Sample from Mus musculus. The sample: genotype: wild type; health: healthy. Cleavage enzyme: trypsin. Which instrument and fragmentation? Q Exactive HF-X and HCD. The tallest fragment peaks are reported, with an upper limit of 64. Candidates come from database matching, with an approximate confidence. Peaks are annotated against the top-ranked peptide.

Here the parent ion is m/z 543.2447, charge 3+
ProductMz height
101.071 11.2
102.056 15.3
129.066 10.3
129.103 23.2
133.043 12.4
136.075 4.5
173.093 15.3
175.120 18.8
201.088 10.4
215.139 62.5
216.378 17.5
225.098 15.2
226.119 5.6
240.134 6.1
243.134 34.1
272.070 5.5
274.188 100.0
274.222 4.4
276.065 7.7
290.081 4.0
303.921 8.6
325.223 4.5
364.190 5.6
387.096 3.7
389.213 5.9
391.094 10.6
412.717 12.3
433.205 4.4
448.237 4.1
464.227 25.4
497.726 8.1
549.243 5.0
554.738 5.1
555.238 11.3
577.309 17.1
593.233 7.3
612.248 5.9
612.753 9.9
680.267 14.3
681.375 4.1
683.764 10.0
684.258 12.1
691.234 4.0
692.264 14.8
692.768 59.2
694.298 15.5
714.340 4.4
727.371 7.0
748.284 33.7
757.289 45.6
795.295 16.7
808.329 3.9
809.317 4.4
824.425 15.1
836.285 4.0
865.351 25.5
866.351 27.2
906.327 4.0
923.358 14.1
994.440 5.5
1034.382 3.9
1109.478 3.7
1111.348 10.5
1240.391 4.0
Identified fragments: [(175.120, "y1"), (433.205, "y3"), (593.233, "y4"), (680.267, "y5"), (795.295, "y6"), (923.358, "y7"), (225.098, "b2"), (464.227, "b5"), (577.309, "b6"), (906.327, "y7-NH3"), (1034.382, "y8-NH3"), (101.071, "Imm-Q"), (102.056, "Imm-E"), (133.043, "Imm-C(cam)")]
Top hit: SHPAAIQQDSC[Carbamidomethyl]EER (99%)
Molecular formula: C64H102N22O26S | Monoisotopic mass: 1626.7056 Da | Explained intensity: 20% | Bonds covered: 9 of 13 | Source protein: Protein Niban 1 (Niban1, Q3UW53) | Protein positions: 746-759 | Measured neutral mass: 1626.712 Da | Order not fixed by the main ion series: S1-H2, P3-A5